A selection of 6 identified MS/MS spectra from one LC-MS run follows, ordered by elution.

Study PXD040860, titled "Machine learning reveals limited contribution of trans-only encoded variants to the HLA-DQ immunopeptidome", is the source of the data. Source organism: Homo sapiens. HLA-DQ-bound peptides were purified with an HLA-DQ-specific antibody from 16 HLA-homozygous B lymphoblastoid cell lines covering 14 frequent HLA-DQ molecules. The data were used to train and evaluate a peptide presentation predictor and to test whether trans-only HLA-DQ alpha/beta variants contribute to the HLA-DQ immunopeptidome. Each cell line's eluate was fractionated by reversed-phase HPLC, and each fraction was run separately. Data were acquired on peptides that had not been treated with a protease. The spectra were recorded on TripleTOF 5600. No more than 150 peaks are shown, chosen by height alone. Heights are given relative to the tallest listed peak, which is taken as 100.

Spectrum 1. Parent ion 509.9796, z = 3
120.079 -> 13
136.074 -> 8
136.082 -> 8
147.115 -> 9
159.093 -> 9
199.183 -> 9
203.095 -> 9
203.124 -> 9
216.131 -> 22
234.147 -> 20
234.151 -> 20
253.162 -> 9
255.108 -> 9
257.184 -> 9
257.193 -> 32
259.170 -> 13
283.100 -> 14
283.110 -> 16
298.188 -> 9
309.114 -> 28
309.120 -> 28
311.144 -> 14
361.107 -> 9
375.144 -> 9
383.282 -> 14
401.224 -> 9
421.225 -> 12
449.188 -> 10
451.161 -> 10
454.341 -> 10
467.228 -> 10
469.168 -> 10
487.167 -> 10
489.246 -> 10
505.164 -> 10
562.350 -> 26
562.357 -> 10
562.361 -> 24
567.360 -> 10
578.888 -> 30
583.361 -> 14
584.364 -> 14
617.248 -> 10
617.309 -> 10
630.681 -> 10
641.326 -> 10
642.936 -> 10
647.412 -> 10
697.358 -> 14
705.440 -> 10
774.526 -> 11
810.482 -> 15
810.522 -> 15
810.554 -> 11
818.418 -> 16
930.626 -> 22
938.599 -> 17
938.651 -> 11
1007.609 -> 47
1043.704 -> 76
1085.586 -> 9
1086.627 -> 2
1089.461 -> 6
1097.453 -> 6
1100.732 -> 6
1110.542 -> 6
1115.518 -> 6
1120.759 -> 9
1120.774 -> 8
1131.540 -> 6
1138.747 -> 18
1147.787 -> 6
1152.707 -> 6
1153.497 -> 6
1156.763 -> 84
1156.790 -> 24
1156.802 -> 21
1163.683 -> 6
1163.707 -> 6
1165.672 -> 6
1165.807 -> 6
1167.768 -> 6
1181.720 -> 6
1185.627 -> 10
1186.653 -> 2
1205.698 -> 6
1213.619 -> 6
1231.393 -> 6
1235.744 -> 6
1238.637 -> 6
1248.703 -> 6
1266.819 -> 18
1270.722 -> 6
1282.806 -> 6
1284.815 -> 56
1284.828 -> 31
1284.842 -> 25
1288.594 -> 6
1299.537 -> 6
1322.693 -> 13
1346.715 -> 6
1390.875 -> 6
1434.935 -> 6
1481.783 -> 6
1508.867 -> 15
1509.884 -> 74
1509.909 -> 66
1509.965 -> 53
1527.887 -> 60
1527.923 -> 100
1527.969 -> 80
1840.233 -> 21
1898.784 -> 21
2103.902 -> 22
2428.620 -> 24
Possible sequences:
- ENGALIRVISKLSK 99%
Elemental formula: C67H122N20O20
Bond coverage: 9 of 13
Neutral mass: 1526.917 Da
Peak assignments: y1 (147.115), y2-18 (216.131), y2 (234.147), b3-18 (283.100), b5-18 (467.228), y5 (562.357), y10(2+) (578.888), y12(2+) (642.936), y7 (774.526), y8 (930.626), y9 (1043.704), y10-18 (1138.747), y10 (1156.790), b11-18 (1163.707), b11 (1181.720), y12-18 (1266.819), y12 (1284.842), prec (1527.923)

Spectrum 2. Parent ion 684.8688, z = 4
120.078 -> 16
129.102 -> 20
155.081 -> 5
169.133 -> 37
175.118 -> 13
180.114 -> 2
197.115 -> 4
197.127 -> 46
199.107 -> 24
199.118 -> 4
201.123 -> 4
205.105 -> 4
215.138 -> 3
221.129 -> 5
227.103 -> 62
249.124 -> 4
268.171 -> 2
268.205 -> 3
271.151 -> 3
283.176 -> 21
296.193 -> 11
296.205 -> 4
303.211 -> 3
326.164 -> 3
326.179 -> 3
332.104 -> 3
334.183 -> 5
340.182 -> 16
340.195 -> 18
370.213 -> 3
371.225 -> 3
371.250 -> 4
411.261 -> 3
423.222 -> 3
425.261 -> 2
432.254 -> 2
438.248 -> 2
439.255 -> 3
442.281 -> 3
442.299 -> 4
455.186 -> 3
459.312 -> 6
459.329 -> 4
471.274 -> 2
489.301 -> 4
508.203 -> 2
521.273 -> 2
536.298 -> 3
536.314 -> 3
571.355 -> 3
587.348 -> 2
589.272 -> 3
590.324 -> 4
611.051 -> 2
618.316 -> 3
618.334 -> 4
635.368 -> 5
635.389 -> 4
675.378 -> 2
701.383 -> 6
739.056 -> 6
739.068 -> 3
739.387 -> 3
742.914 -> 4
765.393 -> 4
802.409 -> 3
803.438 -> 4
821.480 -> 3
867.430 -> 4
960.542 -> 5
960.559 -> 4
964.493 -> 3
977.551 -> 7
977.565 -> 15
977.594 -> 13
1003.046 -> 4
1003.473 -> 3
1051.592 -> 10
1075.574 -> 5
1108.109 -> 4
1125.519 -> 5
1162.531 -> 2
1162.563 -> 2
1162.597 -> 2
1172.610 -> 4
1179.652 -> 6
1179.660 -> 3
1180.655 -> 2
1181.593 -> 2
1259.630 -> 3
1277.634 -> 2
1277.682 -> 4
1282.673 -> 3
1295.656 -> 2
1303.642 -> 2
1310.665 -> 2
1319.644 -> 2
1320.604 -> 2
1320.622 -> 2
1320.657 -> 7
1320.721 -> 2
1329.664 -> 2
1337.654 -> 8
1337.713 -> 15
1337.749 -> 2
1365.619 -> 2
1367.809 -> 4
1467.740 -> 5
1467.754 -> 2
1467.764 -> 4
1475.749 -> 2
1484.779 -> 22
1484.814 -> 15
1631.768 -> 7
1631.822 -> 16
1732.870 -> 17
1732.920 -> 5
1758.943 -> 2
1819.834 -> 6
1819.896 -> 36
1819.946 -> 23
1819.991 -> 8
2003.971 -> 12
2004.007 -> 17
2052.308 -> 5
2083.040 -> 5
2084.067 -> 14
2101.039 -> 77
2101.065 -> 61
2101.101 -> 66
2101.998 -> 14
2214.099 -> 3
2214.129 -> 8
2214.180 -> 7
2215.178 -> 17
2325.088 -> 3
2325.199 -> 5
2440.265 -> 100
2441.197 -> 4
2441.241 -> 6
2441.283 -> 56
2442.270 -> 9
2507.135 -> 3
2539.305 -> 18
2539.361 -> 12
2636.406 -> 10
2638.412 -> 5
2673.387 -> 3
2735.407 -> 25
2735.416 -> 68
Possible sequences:
- VPVPELPGKSTFFGTSDEFIEKRR 99%
Elemental formula: C125H194N32O37
Bond coverage: 15 of 23
From protein: Sorting nexin-11 (SNX11, Q9Y5W9)
Residues: 77-100
Neutral mass: 2735.446 Da
Peak assignments: Imm-F (120.078), a2 (169.133), y1 (175.118), b2 (197.127), internal-LPG (268.171), a3 (268.205), internal-PGK (283.176), b3 (296.193), internal-SDE (332.104), internal-PEL (340.182), internal-PGKS (370.213), internal-IEK (371.225), internal-PVPE (423.222), internal-VPEL (439.255), y3-17 (442.299), y3 (459.312), internal-PVPEL (536.314), y9(2+) (590.324), b12-17(2+) (618.334), b6 (635.368), y18(3+) (701.383), y19(3+) (739.056), y19(3+) M+1 (739.387), y7-17 (960.542), y7 (977.551), y17(2+) (1003.046), y8-17 (1075.574), y19(2+) (1108.109), y9-17 (1162.597), y20(2+) (1172.610), y9 (1179.652), y9 M+1 (1180.655), y23-17(2+) (1310.665), y11-18 (1319.644), y11-17 (1320.657), y11 (1337.654), y12-17 (1467.740), y12 (1484.779), y13 (1631.822), y14 (1732.870), y15 (1819.896), y18-18 (2084.067), y18 (2101.998), y19 (2215.178), y21 (2441.197)

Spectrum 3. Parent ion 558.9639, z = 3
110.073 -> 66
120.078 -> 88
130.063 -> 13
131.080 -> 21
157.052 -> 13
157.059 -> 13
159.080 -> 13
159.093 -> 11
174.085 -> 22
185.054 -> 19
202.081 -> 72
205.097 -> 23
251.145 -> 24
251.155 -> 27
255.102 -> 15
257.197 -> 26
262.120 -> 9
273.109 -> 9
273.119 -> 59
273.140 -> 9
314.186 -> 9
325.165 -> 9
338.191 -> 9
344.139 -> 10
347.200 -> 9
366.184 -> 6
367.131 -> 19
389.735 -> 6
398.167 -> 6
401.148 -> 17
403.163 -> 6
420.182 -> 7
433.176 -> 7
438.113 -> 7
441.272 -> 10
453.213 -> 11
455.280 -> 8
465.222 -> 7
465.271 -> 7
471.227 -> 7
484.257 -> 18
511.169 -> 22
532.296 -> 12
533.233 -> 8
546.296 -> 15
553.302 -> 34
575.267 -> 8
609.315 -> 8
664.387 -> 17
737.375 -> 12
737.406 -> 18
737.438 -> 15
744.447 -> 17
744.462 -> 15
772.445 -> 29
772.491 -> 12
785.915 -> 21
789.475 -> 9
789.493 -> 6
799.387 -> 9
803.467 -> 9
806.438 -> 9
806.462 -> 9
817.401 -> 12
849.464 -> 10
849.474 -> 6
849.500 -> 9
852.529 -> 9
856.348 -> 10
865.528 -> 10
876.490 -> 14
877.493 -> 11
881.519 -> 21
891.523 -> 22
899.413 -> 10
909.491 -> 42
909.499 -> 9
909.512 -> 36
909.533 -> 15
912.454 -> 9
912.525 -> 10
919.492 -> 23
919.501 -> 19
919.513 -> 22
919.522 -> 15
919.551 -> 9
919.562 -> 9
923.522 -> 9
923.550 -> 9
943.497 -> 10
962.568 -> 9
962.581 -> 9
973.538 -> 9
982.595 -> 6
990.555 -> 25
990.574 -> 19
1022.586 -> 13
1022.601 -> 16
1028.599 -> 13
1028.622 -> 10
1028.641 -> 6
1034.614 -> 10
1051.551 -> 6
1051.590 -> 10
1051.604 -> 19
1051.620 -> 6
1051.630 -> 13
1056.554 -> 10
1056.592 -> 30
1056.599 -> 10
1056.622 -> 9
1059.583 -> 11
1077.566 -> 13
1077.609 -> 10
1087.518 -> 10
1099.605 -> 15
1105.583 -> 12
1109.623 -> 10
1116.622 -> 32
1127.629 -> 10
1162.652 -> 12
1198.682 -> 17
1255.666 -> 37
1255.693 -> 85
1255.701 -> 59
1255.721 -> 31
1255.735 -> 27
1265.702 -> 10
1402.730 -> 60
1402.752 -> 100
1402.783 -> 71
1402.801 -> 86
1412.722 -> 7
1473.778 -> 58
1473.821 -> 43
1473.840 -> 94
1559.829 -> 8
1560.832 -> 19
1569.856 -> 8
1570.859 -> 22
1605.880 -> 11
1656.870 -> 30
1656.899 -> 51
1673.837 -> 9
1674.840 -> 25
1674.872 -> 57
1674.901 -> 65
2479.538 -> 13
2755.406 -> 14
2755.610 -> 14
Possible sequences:
- NSAFGFQGRLLHLSAG 90%
Elemental formula: C75H115N23O21
Bond coverage: 9 of 15
From protein: Tumor necrosis factor ligand superfamily member 9 (TNFSF9, P41273)
Residues: 194-209
Neutral mass: 1673.870 Da
Peak assignments: Imm-H (110.073), Imm-F (120.078), a2 (174.085), b2-17 (185.054), b2 (202.081), b3-18 (255.102), b3 (273.119), y4 (347.200), b4-17 (403.163), b4 (420.182), internal-QGRL (455.280), y5 (484.257), prec-17(3+) (553.302), y14(2+) (737.406), y8-17 (849.500), y9 (923.550), y10 (1051.604), y11 (1198.682), y12 (1255.693), y13 (1402.752), y14 (1473.778), y15 (1560.832), prec (1674.872)

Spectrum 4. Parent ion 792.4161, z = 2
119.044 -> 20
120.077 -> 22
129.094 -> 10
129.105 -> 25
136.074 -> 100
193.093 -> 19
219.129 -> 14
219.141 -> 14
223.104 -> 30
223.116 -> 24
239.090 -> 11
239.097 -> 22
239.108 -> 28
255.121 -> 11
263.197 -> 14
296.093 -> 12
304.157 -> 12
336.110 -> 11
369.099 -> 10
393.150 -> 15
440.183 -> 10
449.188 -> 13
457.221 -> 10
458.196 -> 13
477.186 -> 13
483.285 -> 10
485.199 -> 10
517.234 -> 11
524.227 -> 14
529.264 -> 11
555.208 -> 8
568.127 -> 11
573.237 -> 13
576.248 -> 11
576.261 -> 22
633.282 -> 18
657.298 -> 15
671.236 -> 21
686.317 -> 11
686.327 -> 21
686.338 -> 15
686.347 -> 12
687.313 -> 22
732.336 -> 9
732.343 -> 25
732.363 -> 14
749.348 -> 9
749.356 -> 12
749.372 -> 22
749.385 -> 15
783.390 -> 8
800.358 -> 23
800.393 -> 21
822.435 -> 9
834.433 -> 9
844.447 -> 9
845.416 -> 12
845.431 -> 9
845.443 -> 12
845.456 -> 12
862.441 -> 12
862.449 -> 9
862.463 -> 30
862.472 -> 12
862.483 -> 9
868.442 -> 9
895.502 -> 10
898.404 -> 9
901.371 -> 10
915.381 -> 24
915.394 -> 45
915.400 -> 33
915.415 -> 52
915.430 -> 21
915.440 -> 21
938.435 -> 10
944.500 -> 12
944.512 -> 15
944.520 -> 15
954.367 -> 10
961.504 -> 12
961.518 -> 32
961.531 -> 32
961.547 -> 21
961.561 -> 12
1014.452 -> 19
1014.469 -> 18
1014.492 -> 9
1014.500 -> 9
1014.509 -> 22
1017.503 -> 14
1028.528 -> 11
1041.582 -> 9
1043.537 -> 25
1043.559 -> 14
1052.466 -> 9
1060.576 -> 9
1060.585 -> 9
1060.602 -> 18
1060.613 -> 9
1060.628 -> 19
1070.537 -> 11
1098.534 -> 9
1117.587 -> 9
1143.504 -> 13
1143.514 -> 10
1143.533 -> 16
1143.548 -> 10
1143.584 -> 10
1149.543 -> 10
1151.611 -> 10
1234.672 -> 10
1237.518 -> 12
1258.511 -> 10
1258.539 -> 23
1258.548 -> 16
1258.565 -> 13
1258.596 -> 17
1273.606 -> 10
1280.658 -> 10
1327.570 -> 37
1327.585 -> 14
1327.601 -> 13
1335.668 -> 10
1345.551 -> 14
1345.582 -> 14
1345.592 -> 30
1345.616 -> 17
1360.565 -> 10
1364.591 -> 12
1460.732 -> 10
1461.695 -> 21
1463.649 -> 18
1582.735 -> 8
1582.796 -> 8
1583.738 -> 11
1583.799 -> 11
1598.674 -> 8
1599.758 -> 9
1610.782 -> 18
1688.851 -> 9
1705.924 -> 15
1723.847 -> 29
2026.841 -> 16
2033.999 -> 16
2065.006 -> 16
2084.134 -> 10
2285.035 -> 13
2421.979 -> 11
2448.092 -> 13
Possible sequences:
- QNVNHGVLVVGYGDL 90%
Elemental formula: C70H110N20O22
Bond coverage: 6 of 14
From protein: Cathepsin S (CTSS, P25774)
Residues: 274-288
Neutral mass: 1582.818 Da
Peak assignments: Imm-Y (136.074), y3 (304.157), y4-18 (449.188), y5 (524.227), b5-17 (576.248), b6-17 (633.282), b7-17 (732.343), b7 (749.372), prec-18(2+) (783.390), b8-18 (844.447), b8-17 (845.416), b8 (862.463), b9-17 (944.500), b9 (961.518), b10-17 (1043.559), b10 (1060.602), b11 (1117.587), b12 (1280.658)
Probably co-isolated: DDRWINDVEDSYG [z=2] - y2 (239.108), b5 (686.327), b7 (915.400), b8 (1014.469), b9 (1143.514), b10 (1258.539), b11 (1345.582)

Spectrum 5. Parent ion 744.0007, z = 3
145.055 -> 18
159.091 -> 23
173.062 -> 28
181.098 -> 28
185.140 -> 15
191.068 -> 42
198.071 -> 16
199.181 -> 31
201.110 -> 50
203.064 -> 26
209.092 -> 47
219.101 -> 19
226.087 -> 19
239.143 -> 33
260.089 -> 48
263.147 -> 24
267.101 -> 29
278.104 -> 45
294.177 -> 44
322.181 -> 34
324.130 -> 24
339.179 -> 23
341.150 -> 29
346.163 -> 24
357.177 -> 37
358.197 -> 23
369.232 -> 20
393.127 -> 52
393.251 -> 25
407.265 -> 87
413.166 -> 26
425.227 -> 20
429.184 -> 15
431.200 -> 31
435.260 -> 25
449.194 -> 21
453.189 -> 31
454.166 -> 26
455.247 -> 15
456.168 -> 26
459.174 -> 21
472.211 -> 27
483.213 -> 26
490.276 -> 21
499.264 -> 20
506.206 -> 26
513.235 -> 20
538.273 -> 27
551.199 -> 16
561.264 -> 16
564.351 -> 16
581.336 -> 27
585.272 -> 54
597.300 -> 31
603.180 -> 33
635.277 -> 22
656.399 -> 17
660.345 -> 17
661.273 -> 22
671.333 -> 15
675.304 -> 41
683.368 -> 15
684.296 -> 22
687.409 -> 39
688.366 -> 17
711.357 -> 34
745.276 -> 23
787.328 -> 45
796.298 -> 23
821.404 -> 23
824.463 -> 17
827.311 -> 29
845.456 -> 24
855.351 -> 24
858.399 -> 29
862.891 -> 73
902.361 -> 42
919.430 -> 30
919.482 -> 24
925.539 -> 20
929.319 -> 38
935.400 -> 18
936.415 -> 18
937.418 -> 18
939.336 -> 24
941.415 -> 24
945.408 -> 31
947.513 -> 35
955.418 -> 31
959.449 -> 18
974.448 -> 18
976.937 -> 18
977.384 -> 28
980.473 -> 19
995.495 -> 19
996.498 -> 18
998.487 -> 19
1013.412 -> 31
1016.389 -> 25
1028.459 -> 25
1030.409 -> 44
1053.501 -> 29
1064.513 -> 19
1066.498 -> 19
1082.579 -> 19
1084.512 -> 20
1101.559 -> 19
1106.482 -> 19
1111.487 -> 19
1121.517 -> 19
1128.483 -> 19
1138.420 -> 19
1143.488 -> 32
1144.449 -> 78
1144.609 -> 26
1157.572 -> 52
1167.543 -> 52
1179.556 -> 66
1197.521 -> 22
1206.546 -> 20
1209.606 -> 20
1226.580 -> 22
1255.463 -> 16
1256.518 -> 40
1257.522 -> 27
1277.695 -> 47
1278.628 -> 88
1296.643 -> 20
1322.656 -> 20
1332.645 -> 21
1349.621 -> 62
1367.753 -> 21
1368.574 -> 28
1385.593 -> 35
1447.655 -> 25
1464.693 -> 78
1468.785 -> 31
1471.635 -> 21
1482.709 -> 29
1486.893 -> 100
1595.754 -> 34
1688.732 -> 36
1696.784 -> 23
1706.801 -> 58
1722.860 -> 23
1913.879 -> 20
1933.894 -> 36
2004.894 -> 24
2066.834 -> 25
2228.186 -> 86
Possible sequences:
- EPIIQNFCHDVADNQIDSGD 90%
Elemental formula: C93H140N26O36S
Bond coverage: 8 of 19
From protein: Golgi apparatus protein 1 (GLG1, Q92896)
Residues: 697-716
Neutral mass: 2228.980 Da
Peak assignments: y2-18 (173.062), y2 (191.068), b2-18 (209.092), y3-18 (260.089), y3 (278.104), b3-18 (322.181), internal-QID (357.177), y4 (393.127), b4-18 (435.260), y5 (506.206), b5 (581.336), b12-18(2+) (675.304), b7-18 (824.463), b15(2+) (862.891), b16(2+) (919.430), b17(2+) (976.937), y10-17 (1016.389), b9-18 (1064.513), b10-18 (1179.556), b10 (1197.521), b11-18 (1278.628), b11 (1296.643), b12-18 (1349.621), b13-18 (1464.693), b13 (1482.709), b15-18 (1706.801)

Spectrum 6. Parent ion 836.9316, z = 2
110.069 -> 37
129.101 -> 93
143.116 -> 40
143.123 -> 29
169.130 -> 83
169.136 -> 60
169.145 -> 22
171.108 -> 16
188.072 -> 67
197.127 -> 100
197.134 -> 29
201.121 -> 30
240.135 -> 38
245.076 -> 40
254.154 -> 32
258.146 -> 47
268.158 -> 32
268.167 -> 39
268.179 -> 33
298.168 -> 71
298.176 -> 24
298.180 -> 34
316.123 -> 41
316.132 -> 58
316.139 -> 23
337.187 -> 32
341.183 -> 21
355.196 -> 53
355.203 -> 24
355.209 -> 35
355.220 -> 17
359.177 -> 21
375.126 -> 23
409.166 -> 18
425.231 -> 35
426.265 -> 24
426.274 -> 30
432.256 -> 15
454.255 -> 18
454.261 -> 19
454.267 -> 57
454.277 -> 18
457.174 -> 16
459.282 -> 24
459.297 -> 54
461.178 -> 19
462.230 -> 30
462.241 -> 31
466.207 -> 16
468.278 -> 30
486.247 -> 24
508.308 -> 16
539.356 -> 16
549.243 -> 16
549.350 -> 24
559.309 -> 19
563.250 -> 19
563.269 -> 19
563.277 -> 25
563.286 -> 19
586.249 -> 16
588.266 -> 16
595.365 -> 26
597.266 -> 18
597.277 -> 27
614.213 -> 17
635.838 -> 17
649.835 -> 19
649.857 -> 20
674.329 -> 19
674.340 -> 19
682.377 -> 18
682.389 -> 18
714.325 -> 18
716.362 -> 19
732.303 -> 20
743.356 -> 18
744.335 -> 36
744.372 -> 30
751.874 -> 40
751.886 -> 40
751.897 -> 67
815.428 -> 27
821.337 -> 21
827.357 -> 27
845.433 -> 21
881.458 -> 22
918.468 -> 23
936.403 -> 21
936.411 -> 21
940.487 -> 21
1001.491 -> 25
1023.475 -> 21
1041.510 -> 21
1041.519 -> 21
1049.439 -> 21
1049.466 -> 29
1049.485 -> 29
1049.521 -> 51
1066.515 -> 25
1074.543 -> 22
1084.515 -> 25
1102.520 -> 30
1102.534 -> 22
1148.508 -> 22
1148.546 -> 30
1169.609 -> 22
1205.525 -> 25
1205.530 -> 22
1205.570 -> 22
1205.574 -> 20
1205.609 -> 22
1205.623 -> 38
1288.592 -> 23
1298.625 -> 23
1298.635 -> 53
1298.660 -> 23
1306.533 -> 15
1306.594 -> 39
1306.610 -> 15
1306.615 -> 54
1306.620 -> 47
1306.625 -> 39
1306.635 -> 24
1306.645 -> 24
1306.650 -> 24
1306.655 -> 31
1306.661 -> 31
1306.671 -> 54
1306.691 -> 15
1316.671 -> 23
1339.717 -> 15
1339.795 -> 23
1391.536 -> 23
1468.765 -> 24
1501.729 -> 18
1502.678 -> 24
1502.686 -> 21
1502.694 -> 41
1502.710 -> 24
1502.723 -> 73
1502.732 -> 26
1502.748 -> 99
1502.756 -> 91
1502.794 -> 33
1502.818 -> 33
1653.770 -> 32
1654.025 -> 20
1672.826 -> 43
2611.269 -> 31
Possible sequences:
- GIPVTGVLDEETKEW 90%
Elemental formula: C75H117N17O26
Bond coverage: 11 of 14
From protein: Matrix metalloproteinase-15 (MMP15, P51511)
Residues: 91-105
Neutral mass: 1671.849 Da
Peak assignments: a2 (143.116), b2 (171.108), b3 (268.167), y2-18 (316.132), y3 (462.230), b5 (468.278), y4 (563.277), y5-18 (674.329), y13-17(2+) (743.356), y13(2+) (751.874), y7 (936.403), y8 (1049.485), y9 (1148.546), y10 (1205.570), y11-18 (1288.592), y11 (1306.615), b13 (1339.717), b14 (1468.765), y13 (1502.732), prec (1672.826)